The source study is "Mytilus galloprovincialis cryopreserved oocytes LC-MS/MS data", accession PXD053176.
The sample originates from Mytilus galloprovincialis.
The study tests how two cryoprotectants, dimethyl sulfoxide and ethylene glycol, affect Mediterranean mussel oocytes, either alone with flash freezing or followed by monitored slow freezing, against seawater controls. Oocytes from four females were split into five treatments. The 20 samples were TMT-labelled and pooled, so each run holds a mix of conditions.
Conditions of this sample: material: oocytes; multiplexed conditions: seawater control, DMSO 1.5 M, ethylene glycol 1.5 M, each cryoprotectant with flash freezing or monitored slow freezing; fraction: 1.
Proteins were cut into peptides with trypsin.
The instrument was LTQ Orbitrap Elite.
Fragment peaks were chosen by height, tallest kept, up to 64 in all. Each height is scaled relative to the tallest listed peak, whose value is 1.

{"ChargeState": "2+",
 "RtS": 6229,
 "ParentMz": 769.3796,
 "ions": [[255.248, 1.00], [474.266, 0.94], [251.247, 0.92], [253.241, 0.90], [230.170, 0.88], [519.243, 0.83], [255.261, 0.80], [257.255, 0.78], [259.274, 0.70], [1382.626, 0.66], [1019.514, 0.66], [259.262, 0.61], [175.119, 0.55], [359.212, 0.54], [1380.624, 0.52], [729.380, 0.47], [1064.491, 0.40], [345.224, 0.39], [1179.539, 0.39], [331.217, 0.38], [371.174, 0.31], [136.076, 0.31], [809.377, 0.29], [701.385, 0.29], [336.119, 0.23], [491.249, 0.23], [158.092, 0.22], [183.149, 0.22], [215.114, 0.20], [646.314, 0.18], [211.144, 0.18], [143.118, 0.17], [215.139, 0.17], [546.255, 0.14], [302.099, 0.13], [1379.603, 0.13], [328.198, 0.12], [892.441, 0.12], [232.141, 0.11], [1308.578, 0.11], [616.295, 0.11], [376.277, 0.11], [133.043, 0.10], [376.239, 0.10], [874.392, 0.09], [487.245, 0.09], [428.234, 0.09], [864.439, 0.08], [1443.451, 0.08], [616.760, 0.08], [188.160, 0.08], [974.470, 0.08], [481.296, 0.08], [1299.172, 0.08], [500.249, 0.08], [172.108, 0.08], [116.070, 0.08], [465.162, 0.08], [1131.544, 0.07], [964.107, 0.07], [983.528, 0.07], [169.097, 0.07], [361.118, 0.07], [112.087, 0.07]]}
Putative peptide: [+229.1629]-EC[+57.0215]PLYGDELGR (0.99)
Mass error: +0.1 ppm
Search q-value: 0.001
Stretches of unproven order: G6-D7
Peak labels:
mz,ion
175.119,y1
232.141,y2
345.224,y3
474.266,y4
646.314,y6
809.377,y7
1019.514,y9
1179.539,y10
359.212,b1
519.243,b2
616.295,b3
729.380,b4
892.441,b5
1064.491,b7
158.092,y1-NH3
215.114,y2-NH3
328.198,y3-NH3
331.217,a1
491.249,a2
701.385,a4
302.099,int. GDE
336.119,int. YGD
371.174,int. C[+57.0215]PL
465.162,int. YGDE
546.255,int. PLYGD
112.087,R-NH3 immonium
133.043,C(cam) immonium
136.076,Y immonium
230.170,tag ion